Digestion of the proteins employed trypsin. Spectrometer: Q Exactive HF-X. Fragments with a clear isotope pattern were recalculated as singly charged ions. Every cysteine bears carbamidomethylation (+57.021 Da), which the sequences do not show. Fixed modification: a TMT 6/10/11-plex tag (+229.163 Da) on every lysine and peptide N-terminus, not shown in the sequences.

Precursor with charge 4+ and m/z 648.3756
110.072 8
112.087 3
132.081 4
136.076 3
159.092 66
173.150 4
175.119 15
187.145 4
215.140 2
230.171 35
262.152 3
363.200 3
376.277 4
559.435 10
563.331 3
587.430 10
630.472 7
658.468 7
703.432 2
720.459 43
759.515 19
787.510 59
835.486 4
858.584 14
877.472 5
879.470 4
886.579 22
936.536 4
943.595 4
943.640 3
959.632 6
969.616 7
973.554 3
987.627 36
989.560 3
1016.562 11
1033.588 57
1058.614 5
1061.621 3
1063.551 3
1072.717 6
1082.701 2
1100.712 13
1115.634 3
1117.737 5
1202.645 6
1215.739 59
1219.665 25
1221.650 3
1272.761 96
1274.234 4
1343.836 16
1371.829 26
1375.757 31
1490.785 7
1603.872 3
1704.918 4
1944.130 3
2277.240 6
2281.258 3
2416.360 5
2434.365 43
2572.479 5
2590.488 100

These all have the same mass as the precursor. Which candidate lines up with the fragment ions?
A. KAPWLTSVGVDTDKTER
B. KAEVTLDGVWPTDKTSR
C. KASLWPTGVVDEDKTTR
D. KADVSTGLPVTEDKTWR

B, peptide KAEVTLDGVWPTDKTSR. Matched ions (b and y): 4 for A, 22 for B, 5 for C and 5 for D.

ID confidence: secure, 99%
Ion assignments:
- parent, 2590.488
- b8, 1272.761
- W immonium, 159.092
- b3, 787.510
- b7, 1215.739
- y7, 1033.588
- y4, 720.459
- b5, 987.627
- whole tag, 230.171
- y10, 1375.757
- b9, 1371.829
- y8, 1219.665
- b4, 886.579
- a3, 759.515
- a9, 1343.836
- y1, 175.119
- a4, 858.584
- b6, 1100.712
- y7-NH3, 1016.562
- b1, 587.430
- a1, 559.435
- a2, 630.472
- y11, 1490.785
- b5-H2O, 969.616
- b2, 658.468
- a5, 959.632
- y8-NH3, 1202.645
- a6, 1072.717
- b16, 2416.360
- internal TL-CO, 187.145
- y5, 835.486
- y6, 936.536
- y13, 1704.918
- y12, 1603.872
- y2, 262.152
- R-NH3 immonium, 112.087
- y3, 363.200
- b6-H2O, 1082.701
- internal TL, 215.140
- y4-NH3, 703.432